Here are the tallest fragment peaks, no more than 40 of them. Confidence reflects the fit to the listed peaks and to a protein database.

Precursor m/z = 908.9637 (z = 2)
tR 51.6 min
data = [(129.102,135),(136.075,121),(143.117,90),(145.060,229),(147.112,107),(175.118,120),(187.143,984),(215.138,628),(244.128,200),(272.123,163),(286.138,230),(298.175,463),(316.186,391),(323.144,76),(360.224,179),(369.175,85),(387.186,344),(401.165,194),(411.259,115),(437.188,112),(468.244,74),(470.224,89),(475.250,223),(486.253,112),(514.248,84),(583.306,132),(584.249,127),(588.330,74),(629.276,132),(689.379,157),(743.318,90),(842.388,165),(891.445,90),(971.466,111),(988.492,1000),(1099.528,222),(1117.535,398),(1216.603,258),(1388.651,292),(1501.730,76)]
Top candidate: TITLD[Carbamidomethyl]VEPSDTIDNVK
Certainty: highly likely, 90%
Mods: carbamidomethylation on D5
Monoisotopic mass: 1815.9102 Da
Error: +1.5 ppm
Share of listed intensity explained: 85%
Bond coverage: 12 of 15
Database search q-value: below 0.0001
Ion assignments:
147.112 → y1
360.224 → y3
475.250 → y4
588.330 → y5
689.379 → y6
891.445 → y8
988.492 → y9
1117.535 → y10
1216.603 → y11
1388.651 → y12
1501.730 → y13
215.138 → b2
316.186 → b3
129.102 → y1-H2O
971.466 → y9-NH3
1099.528 → y10-H2O
298.175 → b3-H2O
411.259 → b4-H2O
583.306 → b5-H2O
187.143 → a2
244.128 → internal D[Carbamidomethyl]V-CO
272.123 → internal D[Carbamidomethyl]V
286.138 → internal LD[Carbamidomethyl]
369.175 → internal TLD[Carbamidomethyl]-H2O
387.186 → internal TLD[Carbamidomethyl]
401.165 → internal D[Carbamidomethyl]VE
486.253 → internal TLD[Carbamidomethyl]V
514.248 → internal LD[Carbamidomethyl]VE
629.276 → internal PSDTID

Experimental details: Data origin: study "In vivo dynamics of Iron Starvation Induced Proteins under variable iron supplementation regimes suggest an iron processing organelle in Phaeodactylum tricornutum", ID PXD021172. Species of origin: Phaeodactylum tricornutum. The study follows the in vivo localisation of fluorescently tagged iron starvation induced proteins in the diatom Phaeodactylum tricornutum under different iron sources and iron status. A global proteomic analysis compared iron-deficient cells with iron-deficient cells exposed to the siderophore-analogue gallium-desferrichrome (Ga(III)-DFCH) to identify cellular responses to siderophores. Conditions of this sample: material: cells. Enzymatic digestion was performed using trypsin. Data acquired on Q Exactive Plus.